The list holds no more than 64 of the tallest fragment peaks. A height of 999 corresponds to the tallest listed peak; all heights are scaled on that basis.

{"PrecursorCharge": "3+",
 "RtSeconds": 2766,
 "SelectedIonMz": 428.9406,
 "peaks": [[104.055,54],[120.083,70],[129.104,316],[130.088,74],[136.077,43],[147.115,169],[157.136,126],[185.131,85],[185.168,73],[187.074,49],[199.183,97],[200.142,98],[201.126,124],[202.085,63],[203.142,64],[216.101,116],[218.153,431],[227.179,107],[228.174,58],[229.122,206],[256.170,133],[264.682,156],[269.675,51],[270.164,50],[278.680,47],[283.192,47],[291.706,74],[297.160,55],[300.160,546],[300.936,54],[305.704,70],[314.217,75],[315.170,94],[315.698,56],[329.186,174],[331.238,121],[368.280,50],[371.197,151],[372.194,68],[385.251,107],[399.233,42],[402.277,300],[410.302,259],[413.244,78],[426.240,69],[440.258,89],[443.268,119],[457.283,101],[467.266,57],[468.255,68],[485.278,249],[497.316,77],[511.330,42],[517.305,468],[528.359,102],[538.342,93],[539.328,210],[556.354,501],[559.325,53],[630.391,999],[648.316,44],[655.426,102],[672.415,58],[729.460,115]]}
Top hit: VKTNLVLDAIAK
Reliability: 0.99
Runners-up: n/a
Modified residues: none; Molecular formula: C58H105N15O17; Precursor error: +14.5 ppm; Explained intensity: 74%; Backbone bonds with an ion: 9 of 11; Source protein: Trigger factor (tig, A0A1D2L5E3); Location: 356-367; Taxon: Brochothrix thermosphacta; Order taken from the database: V1-K2, T3-N4
Assignments:
129.104 y1-H2O
130.088 y1-NH3
147.115 y1
157.136 int(AI-CO)
185.131 int(AI)
187.074 int(DA)
200.142 y2-H2O
201.126 y2-NH3
216.101 int(TN)
218.153 y2
228.174 b2
229.122 int(LD)
256.170 int(AIA)
269.675 b5-H2O²⁺
270.164 b5-NH3²⁺
278.680 b5²⁺
300.160 int(LDA)
315.698 y6²⁺
329.186 int(TNL)
331.238 y3
371.197 int(DAIA)
385.251 y4-NH3
402.277 y4
413.244 int(LDAI)
426.240 b4-NH3
443.268 b4
457.283 int(KTNL)
517.305 y5
528.359 a5
538.342 b5-H2O
539.328 b5-NH3
556.354 b5
630.391 y6
655.426 b6
729.460 y7

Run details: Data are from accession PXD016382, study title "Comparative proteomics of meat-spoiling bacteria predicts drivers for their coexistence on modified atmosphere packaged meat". The sample: material: bacterial cells; medium: meat simulation medium; time: exponential growth phase. Protein cleavage by trypsin. Instrument: Q Exactive HF-X, HCD.